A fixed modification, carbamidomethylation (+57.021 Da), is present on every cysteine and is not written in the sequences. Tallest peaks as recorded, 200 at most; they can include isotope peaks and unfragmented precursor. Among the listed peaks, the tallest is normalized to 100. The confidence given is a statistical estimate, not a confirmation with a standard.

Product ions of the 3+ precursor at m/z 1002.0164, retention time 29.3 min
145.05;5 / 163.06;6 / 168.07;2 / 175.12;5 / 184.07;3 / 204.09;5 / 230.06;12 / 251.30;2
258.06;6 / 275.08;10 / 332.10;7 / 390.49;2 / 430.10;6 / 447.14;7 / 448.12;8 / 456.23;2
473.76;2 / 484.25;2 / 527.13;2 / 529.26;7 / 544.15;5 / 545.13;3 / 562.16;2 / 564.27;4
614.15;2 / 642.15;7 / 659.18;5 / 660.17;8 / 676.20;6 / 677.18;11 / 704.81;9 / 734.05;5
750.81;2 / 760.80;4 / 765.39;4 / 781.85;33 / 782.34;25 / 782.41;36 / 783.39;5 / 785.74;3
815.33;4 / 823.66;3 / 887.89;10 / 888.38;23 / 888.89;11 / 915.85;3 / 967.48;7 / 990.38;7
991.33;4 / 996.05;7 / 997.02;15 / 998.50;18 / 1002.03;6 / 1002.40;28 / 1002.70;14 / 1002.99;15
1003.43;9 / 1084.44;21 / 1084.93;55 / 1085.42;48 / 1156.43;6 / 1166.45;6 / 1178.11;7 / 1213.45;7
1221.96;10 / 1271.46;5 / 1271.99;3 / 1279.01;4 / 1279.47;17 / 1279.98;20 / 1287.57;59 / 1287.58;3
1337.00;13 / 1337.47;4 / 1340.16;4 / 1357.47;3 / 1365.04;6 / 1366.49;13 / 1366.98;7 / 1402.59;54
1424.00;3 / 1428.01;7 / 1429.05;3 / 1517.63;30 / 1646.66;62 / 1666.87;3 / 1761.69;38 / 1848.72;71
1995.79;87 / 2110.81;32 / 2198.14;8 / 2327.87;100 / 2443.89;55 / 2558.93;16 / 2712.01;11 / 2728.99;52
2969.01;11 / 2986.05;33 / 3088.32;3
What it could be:
1) CNGDN(+0.98)DCGDFSDEDDCESEPRPPCR	99%
Modified residues: deamidation on N5; Molecular formula: C113H166N36O53S4; Monoisotopic mass: 3003.0284 Da; Error: -0.3 ppm; Intensity explained: 53%; Bonds covered: 20 of 24; Precursor neutral mass: 3003.027 Da
Peak assignments: y1 = 175.12; b2-NH3 = 258.06; b2 = 275.08; b3 = 332.10; b4-NH3 = 430.10; b4 = 447.14; internal N(+0.98)DCG = 448.12; y7^2 = 456.23; y4 = 529.26; b5-H2O = 544.15; b5-NH3 = 545.13; b5 = 562.16; y9^2 = 564.27; b6-H2O = 659.18; b6-NH3 = 660.17; b6 = 677.18; y12-NH3^2 = 750.81; y6-NH3 = 765.39; y6 = 782.41; y13-NH3^2 = 815.33; y15-H2O^2 = 915.85; y8 = 998.50; y18^2 = 1084.44; y20-NH3^2 = 1213.45; y20^2 = 1221.96; y21^2 = 1279.47; y10 = 1287.57; y22^2 = 1337.00; y11 = 1402.59; y12 = 1517.63; y13 = 1646.66; y14 = 1761.69; y15 = 1848.72; y16 = 1995.79; y17 = 2110.81; y19 = 2327.87; y23-H2O = 2712.01

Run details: Species of origin: Homo sapiens. Recorded for this sample: material: laser-microdissected glomeruli (FFPE kidney biopsy); clinical group: C3 glomerulonephritis. Peptides were generated by digestion with trypsin.